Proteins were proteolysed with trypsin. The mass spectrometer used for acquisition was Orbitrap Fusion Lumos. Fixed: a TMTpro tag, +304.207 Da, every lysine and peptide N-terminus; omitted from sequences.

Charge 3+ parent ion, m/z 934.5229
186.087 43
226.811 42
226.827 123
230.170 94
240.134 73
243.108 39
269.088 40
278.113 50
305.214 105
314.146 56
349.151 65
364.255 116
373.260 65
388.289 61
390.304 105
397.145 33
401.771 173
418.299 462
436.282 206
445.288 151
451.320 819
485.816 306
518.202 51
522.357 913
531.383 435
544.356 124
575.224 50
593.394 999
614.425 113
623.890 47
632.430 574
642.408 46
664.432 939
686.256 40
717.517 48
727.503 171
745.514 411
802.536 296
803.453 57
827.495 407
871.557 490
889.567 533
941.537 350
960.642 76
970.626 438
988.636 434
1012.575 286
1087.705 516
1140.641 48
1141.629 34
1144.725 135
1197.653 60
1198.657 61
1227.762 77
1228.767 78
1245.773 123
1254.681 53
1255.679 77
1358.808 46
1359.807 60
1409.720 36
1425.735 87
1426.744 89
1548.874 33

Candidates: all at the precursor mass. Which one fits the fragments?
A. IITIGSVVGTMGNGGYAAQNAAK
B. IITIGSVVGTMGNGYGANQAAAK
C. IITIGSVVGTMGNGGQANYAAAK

C = IITIGSVVGTMGNGGQANYAAAK.

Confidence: 0.99
Fragment ions:
451.320: y1
522.357: y2
593.394: y3
664.432: y4
827.495: y5
941.537: y6
1012.575: y7
1140.641: y8
1197.653: y9
1254.681: y10
1425.735: y12
418.299: b1
531.383: b2
632.430: b3
745.514: b4
802.536: b5
889.567: b6
988.636: b7
1087.705: b8
1144.725: b9
1245.773: b10
614.425: b3-18
727.503: b4-18
871.557: b6-18
970.626: b7-18
1227.762: b10-18
1358.808: b11-18
390.304: a1
717.517: a4
960.642: a7
186.087: int. GQ
243.108: int. GGQ
278.113: int. NY
314.146: int. QAN
349.151: int. ANY
305.214: tag ion
1198.657: y9 iso1
1228.767: b10-18 iso1
1255.679: y10 iso1
1359.807: b11-18 iso1
1426.744: y12 iso1